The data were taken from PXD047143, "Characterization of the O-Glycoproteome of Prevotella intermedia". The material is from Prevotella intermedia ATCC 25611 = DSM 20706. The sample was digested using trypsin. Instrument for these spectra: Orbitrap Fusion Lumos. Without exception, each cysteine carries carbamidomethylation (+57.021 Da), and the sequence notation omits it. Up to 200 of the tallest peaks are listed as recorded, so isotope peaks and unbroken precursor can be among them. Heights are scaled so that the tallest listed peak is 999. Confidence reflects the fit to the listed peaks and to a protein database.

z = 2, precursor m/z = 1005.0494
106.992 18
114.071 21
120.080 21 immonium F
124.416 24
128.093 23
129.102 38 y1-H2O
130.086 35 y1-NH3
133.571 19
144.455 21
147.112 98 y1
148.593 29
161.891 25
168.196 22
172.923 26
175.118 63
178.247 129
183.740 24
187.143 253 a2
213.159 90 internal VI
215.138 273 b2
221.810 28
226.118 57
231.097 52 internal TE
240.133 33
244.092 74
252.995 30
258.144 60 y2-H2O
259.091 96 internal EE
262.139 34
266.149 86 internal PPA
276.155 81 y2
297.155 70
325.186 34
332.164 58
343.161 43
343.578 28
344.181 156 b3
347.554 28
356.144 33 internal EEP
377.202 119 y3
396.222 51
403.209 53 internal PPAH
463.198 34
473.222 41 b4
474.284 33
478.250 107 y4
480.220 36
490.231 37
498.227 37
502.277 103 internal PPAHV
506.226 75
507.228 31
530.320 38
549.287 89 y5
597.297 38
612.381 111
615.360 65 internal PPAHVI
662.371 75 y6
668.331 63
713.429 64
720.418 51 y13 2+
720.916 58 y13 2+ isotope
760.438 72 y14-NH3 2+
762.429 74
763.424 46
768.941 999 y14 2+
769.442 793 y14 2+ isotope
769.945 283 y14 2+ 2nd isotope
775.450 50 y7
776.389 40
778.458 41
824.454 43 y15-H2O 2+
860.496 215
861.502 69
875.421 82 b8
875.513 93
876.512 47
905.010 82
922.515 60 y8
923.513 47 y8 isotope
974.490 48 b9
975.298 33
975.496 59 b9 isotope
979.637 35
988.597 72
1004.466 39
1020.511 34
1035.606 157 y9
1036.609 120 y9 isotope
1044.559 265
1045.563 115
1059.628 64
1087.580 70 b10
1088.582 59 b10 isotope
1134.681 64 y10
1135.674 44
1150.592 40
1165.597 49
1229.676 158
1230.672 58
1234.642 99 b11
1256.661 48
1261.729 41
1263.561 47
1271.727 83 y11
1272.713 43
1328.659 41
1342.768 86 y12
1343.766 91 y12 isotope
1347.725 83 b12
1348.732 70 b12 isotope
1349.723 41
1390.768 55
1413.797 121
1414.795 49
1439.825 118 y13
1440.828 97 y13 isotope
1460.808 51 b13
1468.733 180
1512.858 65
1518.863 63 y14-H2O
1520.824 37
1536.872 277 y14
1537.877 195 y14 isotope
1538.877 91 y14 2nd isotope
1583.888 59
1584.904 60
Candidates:
1) TLEEPPAHVIFILATTEK	0.99
Calculated mass: 2008.0881 Da | Intensity explained: 61% | Backbone bonds with an ion: 16 of 17 | From protein: DNA polymerase III subunit gamma/tau (dnaX, A0A2M8TRD9) | Position in protein: 144-161